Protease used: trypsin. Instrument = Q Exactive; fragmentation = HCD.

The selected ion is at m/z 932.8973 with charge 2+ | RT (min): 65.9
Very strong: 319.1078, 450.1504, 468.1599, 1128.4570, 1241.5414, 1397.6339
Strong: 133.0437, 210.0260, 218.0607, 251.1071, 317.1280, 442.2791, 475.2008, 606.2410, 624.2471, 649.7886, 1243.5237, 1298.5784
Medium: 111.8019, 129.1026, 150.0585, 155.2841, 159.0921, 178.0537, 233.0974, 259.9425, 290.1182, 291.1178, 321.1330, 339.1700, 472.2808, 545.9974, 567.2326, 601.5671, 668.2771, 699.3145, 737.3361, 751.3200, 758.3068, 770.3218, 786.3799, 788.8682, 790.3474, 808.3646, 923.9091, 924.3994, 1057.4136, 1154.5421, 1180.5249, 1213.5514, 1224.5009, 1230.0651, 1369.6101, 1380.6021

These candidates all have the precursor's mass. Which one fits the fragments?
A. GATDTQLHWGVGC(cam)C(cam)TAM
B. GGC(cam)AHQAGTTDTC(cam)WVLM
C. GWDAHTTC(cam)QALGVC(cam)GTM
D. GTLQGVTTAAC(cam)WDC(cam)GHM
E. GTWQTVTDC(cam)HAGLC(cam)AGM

Best fit: C

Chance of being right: 0.99
Assignments: 133.0437 immonium C(cam), 150.0585 y(1), 159.0921 immonium W, 218.0607 C(cam)G internal, 233.0974 y(2)-H2O, 251.1071 y(2), 290.1182 y(3)-H2O, 317.1280 GVC(cam) internal, 319.1078 C(cam)GT internal, 450.1504 y(4)-H2O, 468.1599 y(4), 567.2326 b(5), 606.2410 y(6)-H2O, 624.2471 y(6), 649.7886 b(12)²⁺, 668.2771 b(6), 699.3145 b(13)²⁺, 737.3361 y(7), 751.3200 b(7)-H2O, 770.3218 b(14)-H2O²⁺, 808.3646 y(8), 1057.4136 b(9), 1128.4570 b(10), 1213.5514 a(11), 1224.5009 b(11)-NH3, 1241.5414 b(11), 1298.5784 b(12), 1380.6021 b(13)-NH3, 1397.6339 b(13)